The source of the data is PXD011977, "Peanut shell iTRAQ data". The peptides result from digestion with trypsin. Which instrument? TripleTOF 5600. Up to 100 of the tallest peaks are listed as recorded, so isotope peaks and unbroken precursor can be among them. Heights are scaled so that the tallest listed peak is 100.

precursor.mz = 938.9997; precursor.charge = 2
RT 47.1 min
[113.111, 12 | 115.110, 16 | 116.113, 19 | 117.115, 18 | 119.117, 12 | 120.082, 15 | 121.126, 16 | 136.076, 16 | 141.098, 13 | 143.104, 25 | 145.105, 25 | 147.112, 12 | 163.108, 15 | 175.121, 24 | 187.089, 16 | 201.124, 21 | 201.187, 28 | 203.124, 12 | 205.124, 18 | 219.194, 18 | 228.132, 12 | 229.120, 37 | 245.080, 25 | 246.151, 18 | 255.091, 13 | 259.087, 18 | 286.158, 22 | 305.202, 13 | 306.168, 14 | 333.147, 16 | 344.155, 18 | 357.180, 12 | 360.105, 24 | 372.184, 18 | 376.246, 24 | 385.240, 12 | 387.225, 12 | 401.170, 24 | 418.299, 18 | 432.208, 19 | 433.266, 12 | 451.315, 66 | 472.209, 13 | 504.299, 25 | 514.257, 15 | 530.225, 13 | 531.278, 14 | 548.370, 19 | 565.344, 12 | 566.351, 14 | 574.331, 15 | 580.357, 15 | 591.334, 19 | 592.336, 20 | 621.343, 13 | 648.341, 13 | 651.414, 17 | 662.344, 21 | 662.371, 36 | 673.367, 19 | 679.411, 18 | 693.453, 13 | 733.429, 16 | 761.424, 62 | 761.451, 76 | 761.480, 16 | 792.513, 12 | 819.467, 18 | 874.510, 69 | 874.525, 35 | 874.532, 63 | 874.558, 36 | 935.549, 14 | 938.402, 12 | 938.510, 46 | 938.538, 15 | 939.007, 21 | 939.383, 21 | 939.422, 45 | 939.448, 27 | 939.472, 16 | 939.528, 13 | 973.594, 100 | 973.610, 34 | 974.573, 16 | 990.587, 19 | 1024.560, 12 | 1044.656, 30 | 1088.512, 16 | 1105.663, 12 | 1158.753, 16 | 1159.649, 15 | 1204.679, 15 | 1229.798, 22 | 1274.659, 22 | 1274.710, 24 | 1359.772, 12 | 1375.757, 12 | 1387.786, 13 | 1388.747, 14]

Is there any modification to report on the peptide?
Yes. Modification entry: an iTRAQ 8-plex tag on the N-terminus.

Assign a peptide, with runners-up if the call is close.
[iTRAQ8plex]-AGASAVLVADDIDENL, 99%

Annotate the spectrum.
376.246 is b1+, 433.266 is b2+, 504.299 is b3+, 591.334 is b4+, 662.371 is b5+, 761.451 is b6+, 874.532 is b7+, 973.594 is b8+, 1044.656 is b9+, 1159.649 is b10+, 1274.710 is b11+, 1387.786 is b12+, 228.132 is y2-H2O+, 229.120 is y2-NH3+, 357.180 is y3-H2O+, 472.209 is y4-H2O+, 1359.772 is a12+, 113.111 is reporter, 115.110 is reporter, 116.113 is reporter, 117.115 is reporter, 119.117 is reporter

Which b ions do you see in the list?
b1, b2, b3, b4, b5, b6, b7, b8, b9, b10, b11 and b12.